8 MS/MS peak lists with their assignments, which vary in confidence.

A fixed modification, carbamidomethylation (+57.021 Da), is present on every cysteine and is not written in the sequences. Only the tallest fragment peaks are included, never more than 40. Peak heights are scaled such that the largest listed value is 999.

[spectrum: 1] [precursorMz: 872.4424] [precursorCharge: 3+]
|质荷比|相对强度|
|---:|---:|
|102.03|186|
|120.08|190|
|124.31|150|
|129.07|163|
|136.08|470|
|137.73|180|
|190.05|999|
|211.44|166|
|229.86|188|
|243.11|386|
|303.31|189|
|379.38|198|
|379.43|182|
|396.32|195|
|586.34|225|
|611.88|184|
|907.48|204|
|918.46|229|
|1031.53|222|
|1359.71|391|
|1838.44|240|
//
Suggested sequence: [Acetyl]-M[Oxidation]NQEQLNQLVTNLLSADNEVRK (confidence 60%)
Assignments:
mz,ion
190.05,b1
1359.71,y12
918.46,y8
1031.53,y9
907.48,y16 2+

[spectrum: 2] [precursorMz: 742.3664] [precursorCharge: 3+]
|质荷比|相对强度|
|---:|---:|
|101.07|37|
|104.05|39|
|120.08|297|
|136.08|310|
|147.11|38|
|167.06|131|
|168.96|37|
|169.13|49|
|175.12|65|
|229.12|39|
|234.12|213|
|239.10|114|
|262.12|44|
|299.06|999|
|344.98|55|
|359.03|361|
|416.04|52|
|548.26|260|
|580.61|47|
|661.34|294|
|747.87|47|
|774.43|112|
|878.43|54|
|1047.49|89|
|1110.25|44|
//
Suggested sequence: NFPVNNVQDLYM[Oxidation]LLMQNR (confidence 90%)
Assignments:
mz,ion
136.08,Imm-Y
120.08,Imm-F
661.34,y5
548.26,y4
234.12,a2
774.43,y6
175.12,y1
262.12,b2
104.05,Imm-M
101.07,Imm-Q

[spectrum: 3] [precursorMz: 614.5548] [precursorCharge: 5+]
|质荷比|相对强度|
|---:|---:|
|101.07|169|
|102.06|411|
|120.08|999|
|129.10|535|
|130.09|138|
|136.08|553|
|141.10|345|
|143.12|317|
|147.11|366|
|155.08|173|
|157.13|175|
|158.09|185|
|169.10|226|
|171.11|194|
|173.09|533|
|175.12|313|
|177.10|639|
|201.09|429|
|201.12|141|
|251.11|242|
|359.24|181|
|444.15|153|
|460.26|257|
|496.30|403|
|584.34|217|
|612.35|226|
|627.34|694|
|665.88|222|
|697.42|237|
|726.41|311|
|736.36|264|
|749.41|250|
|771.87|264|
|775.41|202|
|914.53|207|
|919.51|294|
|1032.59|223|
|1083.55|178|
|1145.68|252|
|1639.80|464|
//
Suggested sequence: KSPTVAIVSLKDVETAVNALIAVHSHQLK (confidence 90%)
Assignments:
mz,ion
129.10,y1-H2O
102.06,Imm-E
147.11,y1
919.51,y8
460.26,y8 2+
1145.68,y10
749.41,y6
697.42,b7
612.35,y5
1032.59,y9
665.88,y12 2+
584.34,b6
101.07,Imm-Q
130.09,y1-NH3

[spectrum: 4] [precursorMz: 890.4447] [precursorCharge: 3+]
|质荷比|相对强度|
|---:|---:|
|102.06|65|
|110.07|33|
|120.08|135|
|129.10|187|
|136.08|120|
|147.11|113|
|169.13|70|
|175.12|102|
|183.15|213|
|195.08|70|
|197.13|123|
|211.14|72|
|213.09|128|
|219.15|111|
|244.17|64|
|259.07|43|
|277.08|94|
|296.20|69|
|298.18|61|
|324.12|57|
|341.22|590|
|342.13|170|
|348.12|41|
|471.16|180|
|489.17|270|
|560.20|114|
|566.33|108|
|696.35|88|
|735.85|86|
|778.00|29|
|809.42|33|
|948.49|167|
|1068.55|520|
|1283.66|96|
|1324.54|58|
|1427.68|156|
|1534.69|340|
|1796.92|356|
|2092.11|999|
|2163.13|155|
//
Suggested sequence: ETEM[Oxidation]APVVGEVDISKPGQGYPQPPK (confidence 90%)
Assignments:
mz,ion
2092.11,y20
341.22,y3
1068.55,y10
1796.92,y17
489.17,b4-H2O
129.10,y1-H2O
342.13,b3-H2O
948.49,y18 2+
2163.13,y21
213.09,b2-H2O
197.13,int(PV)
136.08,Imm-Y
560.20,b5-H2O
147.11,y1
566.33,y5
277.08,int(EM[Oxidation])
169.13,int(PV-CO)
296.20,int(PVV)
102.06,a1
244.17,y2
259.07,int(EM[Oxidation]-H2O)
348.12,int(EM[Oxidation]A)

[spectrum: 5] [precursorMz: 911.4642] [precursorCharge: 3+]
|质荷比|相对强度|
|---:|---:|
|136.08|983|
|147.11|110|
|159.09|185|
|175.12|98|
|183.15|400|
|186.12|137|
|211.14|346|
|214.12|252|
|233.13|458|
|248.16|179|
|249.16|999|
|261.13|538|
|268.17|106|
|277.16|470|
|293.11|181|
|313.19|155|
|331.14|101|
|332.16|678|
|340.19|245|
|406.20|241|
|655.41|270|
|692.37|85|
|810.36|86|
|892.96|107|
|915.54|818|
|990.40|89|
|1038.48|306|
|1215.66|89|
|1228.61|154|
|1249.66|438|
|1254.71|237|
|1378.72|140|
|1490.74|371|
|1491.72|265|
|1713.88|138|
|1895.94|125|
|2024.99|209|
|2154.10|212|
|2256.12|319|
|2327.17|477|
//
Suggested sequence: IYEATLQEAPTHYLEEQLNQLTK (confidence 90%)
Assignments:
mz,ion
249.16,a2
136.08,Imm-Y
2327.17,y20
277.16,b2
2256.12,y19
406.20,b3
2024.99,y17-NH3
293.11,int(YE)
248.16,y2
1228.61,y21 2+
1378.72,y11
1713.88,y14
1895.94,y16-H2O
147.11,y1
892.96,y15 2+
1215.66,y10

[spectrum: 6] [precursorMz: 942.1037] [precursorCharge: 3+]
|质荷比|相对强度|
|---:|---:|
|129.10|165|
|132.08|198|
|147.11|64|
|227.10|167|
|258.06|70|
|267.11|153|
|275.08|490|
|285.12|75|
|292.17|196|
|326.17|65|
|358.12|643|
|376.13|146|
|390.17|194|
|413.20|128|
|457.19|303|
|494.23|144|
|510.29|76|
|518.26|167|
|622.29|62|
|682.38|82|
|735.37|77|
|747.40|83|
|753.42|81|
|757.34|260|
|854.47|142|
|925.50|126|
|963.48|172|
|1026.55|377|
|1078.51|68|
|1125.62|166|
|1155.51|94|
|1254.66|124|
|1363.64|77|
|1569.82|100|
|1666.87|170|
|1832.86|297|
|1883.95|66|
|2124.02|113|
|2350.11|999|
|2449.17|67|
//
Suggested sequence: NCTVPEYKPGSVEGLDDDLLQSMEK (confidence 99%)
Assignments:
mz,ion
2350.11,y21
358.12,b3-H2O
275.08,b2
457.19,b4-H2O
1832.86,y17
292.17,int(YK)
390.17,y3-NH3
963.48,y8
227.10,int(PE)
518.26,int(PEYK)
129.10,y1-H2O
376.13,b3
494.23,y4
2124.02,y19
735.37,y6
1363.64,y12
258.06,b2-NH3
1078.51,y9
2449.17,y22
326.17,int(VPE)
147.11,y1
622.29,y5

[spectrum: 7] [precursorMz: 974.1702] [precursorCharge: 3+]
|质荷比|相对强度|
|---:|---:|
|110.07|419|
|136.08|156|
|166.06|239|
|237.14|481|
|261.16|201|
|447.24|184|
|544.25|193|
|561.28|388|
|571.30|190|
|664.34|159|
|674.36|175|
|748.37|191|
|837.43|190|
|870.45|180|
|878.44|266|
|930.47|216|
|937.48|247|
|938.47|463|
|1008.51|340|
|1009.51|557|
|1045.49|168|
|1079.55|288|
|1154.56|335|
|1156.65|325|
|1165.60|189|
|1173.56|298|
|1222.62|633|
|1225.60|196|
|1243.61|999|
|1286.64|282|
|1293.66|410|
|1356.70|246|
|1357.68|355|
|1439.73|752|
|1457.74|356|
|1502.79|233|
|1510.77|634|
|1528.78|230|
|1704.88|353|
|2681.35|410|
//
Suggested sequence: EVWRPSATTSGALTAVAGGVATYLNWNK (confidence 99%)
Assignments:
mz,ion
1243.61,b12
1439.73,b14-H2O
1510.77,b15-H2O
1222.62,y11
1009.51,y8
938.47,y7
1293.66,y12
561.28,y4
1457.74,b14
1154.56,b11-H2O
1356.70,b13
1528.78,b15
261.16,y2
1225.60,b12-H2O
544.25,y4-NH3
571.30,b4
837.43,y6
1165.60,y10
447.24,y3
674.36,y5
136.08,Imm-Y

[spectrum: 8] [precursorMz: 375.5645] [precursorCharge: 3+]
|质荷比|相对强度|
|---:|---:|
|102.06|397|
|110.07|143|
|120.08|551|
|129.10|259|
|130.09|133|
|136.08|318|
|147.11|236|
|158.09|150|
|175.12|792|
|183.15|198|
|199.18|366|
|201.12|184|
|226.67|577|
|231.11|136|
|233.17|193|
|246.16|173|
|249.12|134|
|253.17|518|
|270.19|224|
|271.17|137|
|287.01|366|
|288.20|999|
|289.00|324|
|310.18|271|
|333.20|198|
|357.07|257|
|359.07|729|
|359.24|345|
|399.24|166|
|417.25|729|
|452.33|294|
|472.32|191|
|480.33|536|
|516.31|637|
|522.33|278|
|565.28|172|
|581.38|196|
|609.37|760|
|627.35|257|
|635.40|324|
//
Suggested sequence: LRPIEVELR (confidence 99%)
Assignments:
mz,ion
288.20,y2
175.12,y1
609.37,b5
417.25,y3
516.31,y4
480.33,b4
253.17,b2-NH3
102.06,Imm-E
452.33,a4
627.35,y5-H2O
270.19,b2
581.38,a5
399.24,y3-H2O
158.09,y1-NH3
271.17,y2-NH3

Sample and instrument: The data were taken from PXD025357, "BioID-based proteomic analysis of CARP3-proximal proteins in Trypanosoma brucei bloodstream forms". In terms of species, the sample is from Trypanosoma brucei. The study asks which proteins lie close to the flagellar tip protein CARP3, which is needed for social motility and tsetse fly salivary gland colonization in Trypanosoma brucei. Proteins were subjected to digestion with trypsin. The instrument used was Q Exactive. The peak lists were processed by MaxQuant, which moves fragments of known charge to their 1+ m/z.